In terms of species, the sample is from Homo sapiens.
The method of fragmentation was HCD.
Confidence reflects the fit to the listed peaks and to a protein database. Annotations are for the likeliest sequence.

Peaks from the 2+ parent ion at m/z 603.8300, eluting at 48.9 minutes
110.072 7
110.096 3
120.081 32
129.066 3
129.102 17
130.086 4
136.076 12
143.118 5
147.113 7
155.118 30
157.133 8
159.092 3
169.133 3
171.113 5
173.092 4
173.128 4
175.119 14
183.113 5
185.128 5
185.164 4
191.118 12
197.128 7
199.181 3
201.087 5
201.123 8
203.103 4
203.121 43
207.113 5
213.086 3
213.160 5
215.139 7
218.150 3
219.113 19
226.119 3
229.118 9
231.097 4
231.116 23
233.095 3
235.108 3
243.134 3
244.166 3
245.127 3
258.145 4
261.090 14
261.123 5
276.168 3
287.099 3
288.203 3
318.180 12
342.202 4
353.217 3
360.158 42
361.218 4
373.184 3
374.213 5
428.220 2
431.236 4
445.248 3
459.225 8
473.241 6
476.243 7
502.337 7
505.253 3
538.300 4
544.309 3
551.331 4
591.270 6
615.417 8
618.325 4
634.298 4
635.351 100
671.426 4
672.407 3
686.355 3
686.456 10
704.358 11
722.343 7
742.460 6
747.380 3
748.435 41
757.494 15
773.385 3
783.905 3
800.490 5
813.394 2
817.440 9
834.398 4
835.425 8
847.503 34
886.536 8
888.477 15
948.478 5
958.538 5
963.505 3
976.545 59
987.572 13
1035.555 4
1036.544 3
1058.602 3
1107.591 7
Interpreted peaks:
635.351: y5
976.545: y8
203.121: a2
360.158: b3
748.435: y6
847.503: y7
231.116: b2
261.090: internal ME
175.119: y1
318.180: y5++
136.076: imm Y
229.118: internal EV
201.123: internal LS
459.225: b4
1107.591: y9
473.241: internal MEVL
958.538: y8-H2O
183.113: internal LS-H2O
213.160: internal VL
261.123: internal PY
185.164: internal VL-CO
173.128: internal LS-CO
538.300: y4
618.325: y5-NH3
342.202: internal EVL
233.095: internal ME-CO
245.127: y2-NH3
Possible peptides:
* VMEVLPYLSR: 99%
Modified residues: none
Chemical formula: C55H91N13O15S
Matched intensity: 52%
From protein: Proline dehydrogenase 1, mitochondrial (PRODH, O43272)
Residues: 554-563